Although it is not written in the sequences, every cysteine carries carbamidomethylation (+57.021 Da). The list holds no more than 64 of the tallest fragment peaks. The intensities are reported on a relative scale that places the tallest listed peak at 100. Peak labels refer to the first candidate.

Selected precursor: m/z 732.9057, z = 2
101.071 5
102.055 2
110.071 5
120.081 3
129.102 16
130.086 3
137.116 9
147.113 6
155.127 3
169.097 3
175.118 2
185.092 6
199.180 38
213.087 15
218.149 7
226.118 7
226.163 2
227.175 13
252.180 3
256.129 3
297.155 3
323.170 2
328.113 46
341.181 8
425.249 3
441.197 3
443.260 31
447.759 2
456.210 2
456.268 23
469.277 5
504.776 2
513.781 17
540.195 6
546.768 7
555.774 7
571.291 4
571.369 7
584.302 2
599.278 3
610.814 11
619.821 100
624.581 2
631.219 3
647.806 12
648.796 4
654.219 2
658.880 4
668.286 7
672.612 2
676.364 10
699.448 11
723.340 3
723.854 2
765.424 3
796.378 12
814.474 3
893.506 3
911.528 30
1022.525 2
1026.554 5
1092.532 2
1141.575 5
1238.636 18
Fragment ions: 147.113 = y1 +K, 218.149 = y2 +A, 443.260 = y4 +PQ, 699.448 = y6 +KK, 814.474 = y7 +D, 911.528 = y8 +P, 456.268 = y8^2+, 1026.554 = y9 +D, 513.781 = y9^2+, 1141.575 = y10 +D, 571.291 = y10^2+, 1238.636 = y11 +P, 619.821 = y11^2+, 676.364 = y12^2+ +L, 227.175 = b2 +IL, 129.102 = y1-18, 130.086 = y1-17, 425.249 = y4-18, 447.759 = y8-17^2+, 504.776 = y9-18^2+, 610.814 = y11-18^2+, 199.180 = a2, 185.092 = internal PD-28, 213.087 = internal PD, 226.118 = internal PQ, 297.155 = internal PQA, 328.113 = internal PDD, 341.181 = internal PDK, 441.197 = internal LPDD, 456.210 = internal DPDK, 469.277 = internal PDKK, 540.195 = internal PDDPD, 668.286 = internal PDDPDK, 101.071 = immonium Q
Best candidate: ILPDDPDKKPQAK (prob. 0.99)
Mods: none
Chemical formula: C65H109N17O21
Calculated monoisotopic mass: 1463.7984 Da
Precursor error: -1.1 ppm
Bonds covered: 10 of 12
Protein: Chromodomain-helicase-DNA-binding protein 1 (CHD1, O14646)
Species: Homo sapiens
Stretches of unproven order: P10-Q11

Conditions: Origin (species): Homo sapiens. Recorded for this sample: strain: HEK293T; material: nuclear extract pull-down; extract: mononucleosome pull-down, in-gel digest; bait: H2AK119ub1 mononucleosome and unmodified H2A mononucleosome mixed. The protein sample was treated with trypsin for digestion. MS instrument: Q Exactive | fragmentation: HCD.